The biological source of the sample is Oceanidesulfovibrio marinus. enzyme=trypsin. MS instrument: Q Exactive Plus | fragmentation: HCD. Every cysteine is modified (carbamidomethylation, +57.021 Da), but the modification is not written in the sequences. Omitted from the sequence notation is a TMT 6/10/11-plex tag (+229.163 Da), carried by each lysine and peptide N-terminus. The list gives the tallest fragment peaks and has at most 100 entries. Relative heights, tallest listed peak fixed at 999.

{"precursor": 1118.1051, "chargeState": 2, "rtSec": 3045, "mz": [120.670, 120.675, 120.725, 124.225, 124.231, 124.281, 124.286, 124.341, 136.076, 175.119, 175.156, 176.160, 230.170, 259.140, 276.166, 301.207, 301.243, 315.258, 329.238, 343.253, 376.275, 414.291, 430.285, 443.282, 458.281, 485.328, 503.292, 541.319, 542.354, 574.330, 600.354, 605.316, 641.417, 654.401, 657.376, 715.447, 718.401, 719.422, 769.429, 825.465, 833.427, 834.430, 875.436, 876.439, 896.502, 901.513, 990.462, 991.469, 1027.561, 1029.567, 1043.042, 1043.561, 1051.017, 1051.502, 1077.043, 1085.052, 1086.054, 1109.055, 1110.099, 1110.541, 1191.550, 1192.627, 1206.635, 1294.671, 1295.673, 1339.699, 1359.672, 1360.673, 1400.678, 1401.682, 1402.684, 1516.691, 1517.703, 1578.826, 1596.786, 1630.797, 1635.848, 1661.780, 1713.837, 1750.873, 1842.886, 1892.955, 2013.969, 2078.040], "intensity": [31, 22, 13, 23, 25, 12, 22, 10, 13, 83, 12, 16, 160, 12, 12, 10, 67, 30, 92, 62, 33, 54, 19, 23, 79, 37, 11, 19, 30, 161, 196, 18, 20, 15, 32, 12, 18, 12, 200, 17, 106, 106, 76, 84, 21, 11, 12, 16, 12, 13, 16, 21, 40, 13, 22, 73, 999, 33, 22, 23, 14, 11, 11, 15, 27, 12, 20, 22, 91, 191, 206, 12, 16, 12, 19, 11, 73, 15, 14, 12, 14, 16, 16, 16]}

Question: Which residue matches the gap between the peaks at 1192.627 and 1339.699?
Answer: It works out to 147.072, which fits phenylalanine (F) (residue mass 147.068).

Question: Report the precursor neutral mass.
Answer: (m/z − 1.00728) × 2 = 2234.196 Da.

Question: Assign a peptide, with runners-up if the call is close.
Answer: IAADGPAAFYQGEIAATIAR
Confidence in the match: 0.99
Runners-up: n/a

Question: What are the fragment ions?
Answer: [(175.119, "y1"), (715.447, "y7"), (901.513, "y9"), (1029.567, "y10"), (1192.627, "y11"), (1339.699, "y12"), (1578.826, "y15"), (1635.848, "y16"), (1750.873, "y17"), (1892.955, "y19"), (343.253, "b1"), (414.291, "b2"), (485.328, "b3"), (600.354, "b4"), (657.376, "b5"), (825.465, "b7"), (896.502, "b8"), (1206.635, "b10"), (315.258, "a1"), (136.076, "imm(Y)"), (230.170, "whole tag")]
Likely interfering peptide: VEM(ox)LDPLAEDWDANLTR (2+), giving y2 276.166, b2 458.281, y4 503.292, y5 574.330, b3 605.316, b4 718.401, b5 833.427, y7 875.436, y8 990.462, b7 1043.561, y12 1400.678